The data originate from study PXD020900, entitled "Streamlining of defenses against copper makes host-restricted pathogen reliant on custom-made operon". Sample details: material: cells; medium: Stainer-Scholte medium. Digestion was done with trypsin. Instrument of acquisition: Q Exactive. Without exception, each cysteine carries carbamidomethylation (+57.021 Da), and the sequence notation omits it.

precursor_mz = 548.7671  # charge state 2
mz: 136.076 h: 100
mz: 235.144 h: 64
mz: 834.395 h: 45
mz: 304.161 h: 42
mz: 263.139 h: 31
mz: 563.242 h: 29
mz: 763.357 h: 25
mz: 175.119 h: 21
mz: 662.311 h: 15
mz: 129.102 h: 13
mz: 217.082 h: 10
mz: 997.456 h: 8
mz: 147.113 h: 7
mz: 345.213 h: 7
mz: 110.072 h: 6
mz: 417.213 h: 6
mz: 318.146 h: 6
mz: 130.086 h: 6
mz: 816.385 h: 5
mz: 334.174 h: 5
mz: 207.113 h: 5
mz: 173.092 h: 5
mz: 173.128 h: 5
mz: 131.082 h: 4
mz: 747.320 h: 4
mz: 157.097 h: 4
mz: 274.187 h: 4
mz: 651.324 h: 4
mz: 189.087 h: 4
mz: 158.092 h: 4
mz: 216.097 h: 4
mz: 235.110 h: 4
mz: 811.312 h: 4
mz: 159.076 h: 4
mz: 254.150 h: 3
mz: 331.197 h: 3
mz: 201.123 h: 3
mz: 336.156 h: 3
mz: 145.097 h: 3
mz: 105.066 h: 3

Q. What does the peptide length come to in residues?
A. The peptide is 10 residues long.

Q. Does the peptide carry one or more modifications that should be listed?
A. No, none to report.

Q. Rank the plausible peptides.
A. VYATVGSDER
Posterior probability: 0.99

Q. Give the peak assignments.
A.
ion	m/z
internal-VG-28	129.102
imm(Y)	136.076
internal-AT-28	145.097
internal-VG	157.097
y1-17	158.092
internal-AT	173.092
internal-TV-28	173.128
y1	175.119
internal-TV	201.123
a2	235.144
b2	263.139
y2	304.161
internal-YAT-18	318.146
b3	334.174
internal-YAT	336.156
b4-18	417.213
y5	563.242
y6	662.311
y7	763.357
y8-18	816.385
y8	834.395
y9	997.456

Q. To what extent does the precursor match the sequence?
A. The error is 0.0 ppm, given a calculated m/z of 548.7671.

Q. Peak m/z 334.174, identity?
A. The signal at m/z 334.174 corresponds to b3, namely the first 3 residues (VYA), charge 1+.

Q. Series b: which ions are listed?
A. b2 and b3.

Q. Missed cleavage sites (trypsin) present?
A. Missed cleavages: none.